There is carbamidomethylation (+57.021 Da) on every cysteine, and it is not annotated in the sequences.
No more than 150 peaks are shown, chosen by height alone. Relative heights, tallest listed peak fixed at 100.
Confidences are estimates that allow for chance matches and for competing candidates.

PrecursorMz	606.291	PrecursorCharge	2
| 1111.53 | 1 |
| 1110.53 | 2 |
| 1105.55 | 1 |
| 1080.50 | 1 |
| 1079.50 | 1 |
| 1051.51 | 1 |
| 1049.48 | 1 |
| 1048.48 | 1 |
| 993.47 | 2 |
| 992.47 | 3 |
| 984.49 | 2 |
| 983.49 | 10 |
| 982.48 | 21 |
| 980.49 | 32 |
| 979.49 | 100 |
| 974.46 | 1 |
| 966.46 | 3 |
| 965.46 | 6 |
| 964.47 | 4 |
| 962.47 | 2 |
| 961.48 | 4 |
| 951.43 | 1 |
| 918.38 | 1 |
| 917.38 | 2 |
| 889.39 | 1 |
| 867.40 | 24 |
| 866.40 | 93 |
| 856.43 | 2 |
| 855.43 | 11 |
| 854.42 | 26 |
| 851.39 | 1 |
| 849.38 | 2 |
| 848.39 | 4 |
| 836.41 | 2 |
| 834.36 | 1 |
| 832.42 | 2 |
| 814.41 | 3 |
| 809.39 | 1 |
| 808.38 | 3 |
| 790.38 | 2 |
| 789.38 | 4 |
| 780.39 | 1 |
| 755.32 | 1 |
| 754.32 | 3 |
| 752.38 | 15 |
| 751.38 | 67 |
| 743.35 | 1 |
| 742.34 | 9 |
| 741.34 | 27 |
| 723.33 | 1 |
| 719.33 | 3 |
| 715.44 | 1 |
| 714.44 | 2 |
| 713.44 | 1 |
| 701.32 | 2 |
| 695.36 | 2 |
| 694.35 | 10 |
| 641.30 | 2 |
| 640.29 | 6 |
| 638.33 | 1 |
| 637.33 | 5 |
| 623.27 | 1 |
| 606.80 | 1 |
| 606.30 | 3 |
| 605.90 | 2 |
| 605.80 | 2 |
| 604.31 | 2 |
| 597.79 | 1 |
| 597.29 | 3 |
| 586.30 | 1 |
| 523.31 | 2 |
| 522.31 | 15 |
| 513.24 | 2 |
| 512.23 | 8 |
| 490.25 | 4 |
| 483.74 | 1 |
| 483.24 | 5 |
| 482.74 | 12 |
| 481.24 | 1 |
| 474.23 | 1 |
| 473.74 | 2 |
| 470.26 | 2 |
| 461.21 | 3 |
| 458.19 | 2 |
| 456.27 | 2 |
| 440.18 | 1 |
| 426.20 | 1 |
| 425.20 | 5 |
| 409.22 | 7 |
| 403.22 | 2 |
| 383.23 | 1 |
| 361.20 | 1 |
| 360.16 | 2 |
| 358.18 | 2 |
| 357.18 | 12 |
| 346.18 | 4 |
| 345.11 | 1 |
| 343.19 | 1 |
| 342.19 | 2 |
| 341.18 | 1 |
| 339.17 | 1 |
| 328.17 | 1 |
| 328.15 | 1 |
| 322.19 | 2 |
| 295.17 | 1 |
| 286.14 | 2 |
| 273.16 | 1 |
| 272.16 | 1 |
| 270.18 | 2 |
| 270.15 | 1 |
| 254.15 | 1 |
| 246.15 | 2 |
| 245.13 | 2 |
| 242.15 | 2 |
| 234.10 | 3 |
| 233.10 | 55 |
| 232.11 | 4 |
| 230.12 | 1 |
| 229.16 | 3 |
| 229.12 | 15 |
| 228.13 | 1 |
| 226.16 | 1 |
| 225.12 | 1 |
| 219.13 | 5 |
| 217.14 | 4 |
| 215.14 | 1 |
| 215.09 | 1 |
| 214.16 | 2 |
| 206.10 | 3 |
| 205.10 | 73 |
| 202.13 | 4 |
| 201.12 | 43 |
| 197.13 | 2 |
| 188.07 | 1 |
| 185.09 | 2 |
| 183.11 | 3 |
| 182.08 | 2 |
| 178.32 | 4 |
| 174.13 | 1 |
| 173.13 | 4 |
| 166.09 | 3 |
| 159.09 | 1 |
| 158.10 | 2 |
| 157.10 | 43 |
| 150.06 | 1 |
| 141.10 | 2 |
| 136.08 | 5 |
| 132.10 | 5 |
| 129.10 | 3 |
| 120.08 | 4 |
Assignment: TMLDGGDLSRF
ID confidence: 99%
Modifications: none
Formula: C51H82N14O18S
Monoisotopic mass: 1210.5652 Da
Share of listed intensity explained: 64%
Species: Homo sapiens
Neutral mass: 1210.567 Da
Fragment annotation:
mz,ion
120.08,immonium F
166.09,y1
173.13,int LS-CO
174.13,int LS-CO 13C
183.11,int LS-H2O
201.12,int LS
202.13,int LS 13C
205.10,a2
206.10,a2 13C
215.09,b2-H2O
217.14,int ML-CO
229.12,int LD
230.12,int LD 13C
233.10,b2
234.10,b2 13C
245.13,int ML
286.14,int LDG
322.19,y2
328.17,b3-H2O
339.17,y6-NH3^2
345.11,int DGGD
346.18,b3
360.16,int MLD
409.22,y3
461.21,b4
481.24,y9-H2O^2
490.25,y9^2
522.31,y4
523.31,y4 13C
597.29,prec-H2O^2
597.79,prec-H2O^2 13C
606.30,prec^2
606.80,prec^2 13C
637.33,y5
638.33,y5 13C
694.35,y6
695.36,y6 13C
751.38,y7
752.38,y7 13C
848.39,y8-H2O
849.38,y8-NH3
866.40,y8
867.40,y8 13C
961.48,y9-H2O
962.47,y9-H2O 13C
979.49,y9
980.49,y9 13C
1110.53,y10
1111.53,y10 13C

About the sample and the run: The sample was prepared from Homo sapiens. Sample conditions: method: Orbitrap Fusion Lumos, chymotrypsin digest, EThcD. Enzyme used for proteolysis: chymotrypsin. Peptides were fragmented with HCD.